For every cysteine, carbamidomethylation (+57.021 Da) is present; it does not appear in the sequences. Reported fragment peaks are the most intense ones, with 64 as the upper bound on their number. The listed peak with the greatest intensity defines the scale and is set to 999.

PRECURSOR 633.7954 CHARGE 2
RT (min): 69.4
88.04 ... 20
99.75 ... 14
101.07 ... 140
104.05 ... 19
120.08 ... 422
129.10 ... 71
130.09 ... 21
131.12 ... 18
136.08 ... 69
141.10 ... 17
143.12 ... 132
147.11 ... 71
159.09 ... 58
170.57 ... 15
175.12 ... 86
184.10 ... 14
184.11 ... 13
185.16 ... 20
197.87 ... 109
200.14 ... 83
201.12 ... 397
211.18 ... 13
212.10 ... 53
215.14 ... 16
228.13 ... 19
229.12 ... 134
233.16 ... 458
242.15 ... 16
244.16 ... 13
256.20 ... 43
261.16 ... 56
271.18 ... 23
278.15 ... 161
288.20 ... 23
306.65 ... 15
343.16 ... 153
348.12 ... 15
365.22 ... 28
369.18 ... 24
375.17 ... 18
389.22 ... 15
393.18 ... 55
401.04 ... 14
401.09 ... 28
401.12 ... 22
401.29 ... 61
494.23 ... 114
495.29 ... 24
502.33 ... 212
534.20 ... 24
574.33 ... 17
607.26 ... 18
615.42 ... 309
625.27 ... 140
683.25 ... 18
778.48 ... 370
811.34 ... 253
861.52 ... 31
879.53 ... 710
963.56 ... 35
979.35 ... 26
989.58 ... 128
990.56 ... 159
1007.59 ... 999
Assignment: DLNIWMTDMK
How sure: 0.99
Mods: none
Chemical formula: C55H87N13O17S2
Precursor error: -1.7 ppm
Share of listed intensity explained: 25%
Backbone bonds with an ion: 8 of 9
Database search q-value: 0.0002
Organism: Schistosoma mansoni
Order taken from the database: D1-L2
Marked peaks: 201.12 a2+ | 811.34 y6+ | 278.15 y2+ | 343.16 b3+ | 625.27 y5+ | 229.12 b2+ | 494.23 y4+ | 129.10 y1-H2O+ | 147.11 y1+ | 159.09 W immonium | 393.18 y3+ | 534.20 WMTD internal | 130.09 y1-NH3+ | 88.04 a1+ | 104.05 M immonium | 607.26 y5-H2O+ | 375.17 y3-H2O+ | 348.12 MTD internal
Probable second peptide in the scan: FIQTYLTLLR (2+, m/z 634.37): 175.12 y1+ | 261.16 b2+ | 288.20 y2+ | 389.22 b3+ | 401.29 y3+ | 502.33 y4+ | 615.42 y5+ | 778.48 y6+ | 879.53 y7+ | 1007.59 y8+

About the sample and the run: The sample comes from Schistosoma mansoni. Experimental condition: material: esophageal fragment of adult worm; time: adult, 45 days after mouse infection. The digestion used trypsin. The instrument used was Q Exactive HF.